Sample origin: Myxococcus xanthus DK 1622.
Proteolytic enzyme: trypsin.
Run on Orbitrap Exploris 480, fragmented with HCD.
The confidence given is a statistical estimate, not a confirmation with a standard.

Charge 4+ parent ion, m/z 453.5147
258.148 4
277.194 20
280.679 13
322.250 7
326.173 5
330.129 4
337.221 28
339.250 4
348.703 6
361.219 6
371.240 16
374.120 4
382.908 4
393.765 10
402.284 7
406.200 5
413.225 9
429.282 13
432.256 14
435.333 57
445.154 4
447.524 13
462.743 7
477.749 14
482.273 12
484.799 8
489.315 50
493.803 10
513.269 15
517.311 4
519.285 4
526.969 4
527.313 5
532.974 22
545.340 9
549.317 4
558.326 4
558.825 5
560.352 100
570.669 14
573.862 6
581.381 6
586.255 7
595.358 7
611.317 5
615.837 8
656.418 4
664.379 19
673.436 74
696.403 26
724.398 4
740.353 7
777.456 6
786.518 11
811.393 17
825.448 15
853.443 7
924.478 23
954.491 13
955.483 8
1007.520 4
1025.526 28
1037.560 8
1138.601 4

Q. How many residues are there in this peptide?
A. 16 residues in total.

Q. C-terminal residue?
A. K = lysine.

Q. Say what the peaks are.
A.
402.284 → y3 +VRK
489.315 → y4 +S
560.352 → y5 +A
280.679 → y5(2+)
673.436 → y6 +L
337.221 → y6(2+)
786.518 → y7 +I
393.765 → y7(2+)
429.282 → y8(2+) +A
493.803 → y9(2+) +E
558.326 → y10(2+) +E
615.837 → y11(2+) +D
532.974 → y14(3+) +RPL
570.669 → y15(3+) +L
371.240 → b3 +TLR
581.381 → b5 +PL
696.403 → b6 +D
348.703 → b6(2+)
825.448 → b7 +E
413.225 → b7(2+)
954.491 → b8 +E
477.749 → b8(2+)
1025.526 → b9 +A
513.269 → b9(2+)
1138.601 → b10 +I
484.799 → y9-18(2+)
549.317 → y10-18(2+)
1007.520 → b9-18
326.173 → int. PLD
330.129 → int. EEA
374.120 → int. DEE
445.154 → int. DEEA
482.273 → int. RPLD
558.825 → y10(2+)+i

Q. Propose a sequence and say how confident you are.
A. TLRPLDEEAILASVRK
Reliability: 99%